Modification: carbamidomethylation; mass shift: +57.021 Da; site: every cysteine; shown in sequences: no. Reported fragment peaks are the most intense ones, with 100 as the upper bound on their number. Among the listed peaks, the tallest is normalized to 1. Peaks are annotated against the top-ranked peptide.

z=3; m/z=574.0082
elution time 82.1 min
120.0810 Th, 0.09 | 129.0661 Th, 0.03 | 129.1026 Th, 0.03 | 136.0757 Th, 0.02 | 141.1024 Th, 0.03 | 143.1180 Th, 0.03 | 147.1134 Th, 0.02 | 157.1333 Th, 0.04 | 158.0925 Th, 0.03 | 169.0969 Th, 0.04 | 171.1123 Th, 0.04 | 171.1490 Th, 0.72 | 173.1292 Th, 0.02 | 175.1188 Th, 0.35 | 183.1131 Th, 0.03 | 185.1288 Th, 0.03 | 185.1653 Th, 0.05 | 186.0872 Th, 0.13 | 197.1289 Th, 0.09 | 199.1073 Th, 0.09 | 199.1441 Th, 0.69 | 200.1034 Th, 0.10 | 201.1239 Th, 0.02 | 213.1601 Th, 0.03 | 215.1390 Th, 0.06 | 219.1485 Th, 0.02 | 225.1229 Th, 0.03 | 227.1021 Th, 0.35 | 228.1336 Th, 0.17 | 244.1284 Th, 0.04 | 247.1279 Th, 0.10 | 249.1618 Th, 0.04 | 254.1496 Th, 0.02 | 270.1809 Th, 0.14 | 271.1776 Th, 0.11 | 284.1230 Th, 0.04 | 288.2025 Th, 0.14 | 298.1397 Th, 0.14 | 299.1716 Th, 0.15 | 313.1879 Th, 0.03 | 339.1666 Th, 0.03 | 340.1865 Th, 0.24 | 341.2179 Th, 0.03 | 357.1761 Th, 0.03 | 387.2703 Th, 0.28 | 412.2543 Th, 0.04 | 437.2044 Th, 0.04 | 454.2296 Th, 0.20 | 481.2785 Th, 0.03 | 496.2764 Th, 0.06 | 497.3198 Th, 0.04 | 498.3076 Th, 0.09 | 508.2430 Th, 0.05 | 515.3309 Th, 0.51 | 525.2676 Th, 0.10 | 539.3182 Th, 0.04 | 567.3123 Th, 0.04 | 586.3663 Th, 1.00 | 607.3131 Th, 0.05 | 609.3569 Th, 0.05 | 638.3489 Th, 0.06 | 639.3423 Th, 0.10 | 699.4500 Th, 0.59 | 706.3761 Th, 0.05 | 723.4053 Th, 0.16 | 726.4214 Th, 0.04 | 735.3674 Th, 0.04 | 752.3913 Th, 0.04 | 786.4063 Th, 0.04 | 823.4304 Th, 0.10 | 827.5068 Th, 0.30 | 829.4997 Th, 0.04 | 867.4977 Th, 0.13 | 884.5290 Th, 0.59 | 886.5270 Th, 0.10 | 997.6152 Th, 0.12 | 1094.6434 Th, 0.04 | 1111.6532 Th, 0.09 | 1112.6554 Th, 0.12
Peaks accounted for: {"141.1024": "internal AP-CO", "143.1180": "internal VA-CO", "157.1333": "internal LA-CO", "158.0925": "y1-NH3", "169.0969": "internal AP", "171.1123": "internal VA", "171.1490": "a2", "175.1188": "y1", "185.1288": "internal LA", "185.1653": "internal VL-CO", "186.0872": "internal GQ", "199.1073": "internal PE-CO", "199.1441": "b2", "200.1034": "internal AQ", "213.1601": "internal VL", "227.1021": "internal PE", "228.1336": "internal LN", "270.1809": "b3", "271.1776": "y2-NH3", "288.2025": "y2", "298.1397": "internal APE", "299.1716": "internal LGQ", "313.1879": "internal QLA", "339.1666": "internal ELN-H2O", "340.1865": "internal PEL", "341.2179": "internal LNL", "357.1761": "internal ELN", "387.2703": "y3", "412.2543": "internal LGQL", "454.2296": "internal PELN", "496.2764": "b5", "497.3198": "y4-H2O", "498.3076": "y4-NH3", "515.3309": "y4", "567.3123": "internal PELNL", "586.3663": "y5", "609.3569": "b6", "699.4500": "y6", "706.3761": "b7-NH3", "723.4053": "b7", "827.5068": "y7", "867.4977": "y8-NH3", "884.5290": "y8", "997.6152": "y9", "1111.6532": "y10", "1112.6554": "y10+i"}
First choice: VVAPELNLGQLAQVLR (0.99)
Molecular formula: C77H134N22O22
Calculated monoisotopic mass: 1719.0043 Da
Mass error: -0.9 ppm
Cleavages seen: 13 of 15
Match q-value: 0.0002
Species: Mycobacterium tuberculosis
Neutral mass: 1719.003 Da

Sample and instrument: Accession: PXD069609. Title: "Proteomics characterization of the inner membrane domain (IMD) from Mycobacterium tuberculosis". Organism: Mycobacterium tuberculosis TBR27. Membrane fractions pelleted, SDS-PAGE short run, in-gel trypsin digestion; nanoLC on C18 column, 150 min gradient, Q Exactive DDA, HCD. Recorded for this sample: material: inner membrane domain fraction; medium: Middlebrook 7H9 with OADC. The proteins were cleaved with trypsin. The spectra were recorded on Q Exactive.